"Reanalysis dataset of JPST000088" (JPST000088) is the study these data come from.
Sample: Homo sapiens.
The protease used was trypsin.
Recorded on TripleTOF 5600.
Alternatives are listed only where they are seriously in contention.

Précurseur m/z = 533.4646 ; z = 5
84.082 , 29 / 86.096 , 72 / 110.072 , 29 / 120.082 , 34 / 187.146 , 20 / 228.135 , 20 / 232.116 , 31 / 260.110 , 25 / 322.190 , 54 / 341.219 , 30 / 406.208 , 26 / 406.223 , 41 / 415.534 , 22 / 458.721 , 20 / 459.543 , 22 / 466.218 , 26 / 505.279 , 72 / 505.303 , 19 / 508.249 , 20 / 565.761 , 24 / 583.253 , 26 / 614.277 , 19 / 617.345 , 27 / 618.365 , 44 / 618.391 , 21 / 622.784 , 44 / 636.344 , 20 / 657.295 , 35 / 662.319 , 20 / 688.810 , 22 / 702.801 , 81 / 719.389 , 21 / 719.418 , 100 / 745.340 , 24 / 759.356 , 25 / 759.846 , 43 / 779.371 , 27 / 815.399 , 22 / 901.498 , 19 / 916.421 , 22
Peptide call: KDDSHPVHVDNC[Carbamidomethyl]ILNAETLVC[Carbamidomethyl]VK (confidence 0.99)
Formula: C112H183N33O38S2
Calculated mass: 2662.2843 Da
Error: +0.9 ppm
Backbone bonds with an ion: 12 of 22
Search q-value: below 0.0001
Organism: Homo sapiens
Stretches of unproven order: K1-H5, P6-V7, L14-E17, C21-K23
Ion assignments:
y3: 406.208
y4: 505.279
y5: 618.365
y6: 719.418
b5: 583.253
b7: 779.371
b8: 916.421
b8 2+: 458.721
b9 2+: 508.249
b10 2+: 565.761
b11 2+: 622.784
b11 3+: 415.534
b12 2+: 702.801
b13 2+: 759.356
y8-H2O: 901.498
b11-NH3 2+: 614.277
int(LN): 228.135
int(ILN): 341.219
imm(K-NH3): 84.082
imm(L/I): 86.096
imm(H): 110.072